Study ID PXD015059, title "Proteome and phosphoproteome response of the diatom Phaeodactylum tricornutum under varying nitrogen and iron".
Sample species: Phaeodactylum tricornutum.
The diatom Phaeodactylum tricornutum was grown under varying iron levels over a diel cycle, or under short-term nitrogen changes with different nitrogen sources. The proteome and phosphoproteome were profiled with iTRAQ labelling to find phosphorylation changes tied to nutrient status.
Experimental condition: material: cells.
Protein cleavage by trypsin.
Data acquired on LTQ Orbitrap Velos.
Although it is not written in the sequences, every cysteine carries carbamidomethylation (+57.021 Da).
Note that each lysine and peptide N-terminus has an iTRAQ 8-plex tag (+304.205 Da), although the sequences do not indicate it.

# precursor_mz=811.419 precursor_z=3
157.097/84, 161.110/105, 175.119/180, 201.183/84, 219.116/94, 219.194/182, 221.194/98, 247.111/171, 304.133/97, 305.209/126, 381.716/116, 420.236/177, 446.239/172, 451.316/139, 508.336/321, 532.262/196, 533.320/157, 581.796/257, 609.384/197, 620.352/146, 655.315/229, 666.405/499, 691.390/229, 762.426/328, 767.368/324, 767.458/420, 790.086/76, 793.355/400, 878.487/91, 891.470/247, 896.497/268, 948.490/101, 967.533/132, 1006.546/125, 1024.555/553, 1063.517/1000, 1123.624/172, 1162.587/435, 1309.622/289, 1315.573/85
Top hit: DISAAEGDVM[Oxidation]VGAETGTGK
Confidence: high, 99%
Not ruled out: nothing close
Explained intensity: 73%; Cleavages seen: 18 of 18; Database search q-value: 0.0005; From protein: P-loop containing nucleoside triphosphate hydrolase protein (PHATRDRAFT_45898, B7FZ31); Location: 124-142; Neutral mass: 2431.235 Da; Order not fixed by the main ion series: none
Annotation:
internal VG 157.097
internal VM[Oxidation]-CO 219.116
internal VM[Oxidation] 247.111
internal M[Oxidation]VG 304.133
intact tag 305.209
b1+ 420.236
y1+ 451.316
y2+ 508.336
b2+ 533.320
y3+ 609.384
b3+ 620.352
y4+ 666.405
b4+ 691.390
b5+ 762.426
y5+ 767.458
p-CH4SO+++ 790.086
y6-H2O+ 878.487
b6+ 891.470
y6+ 896.497
b7+ 948.490
y7+ 967.533
y8-H2O+ 1006.546
y8+ 1024.555
b8+ 1063.517
y9+ 1123.624
b9+ 1162.587
b10+ 1309.622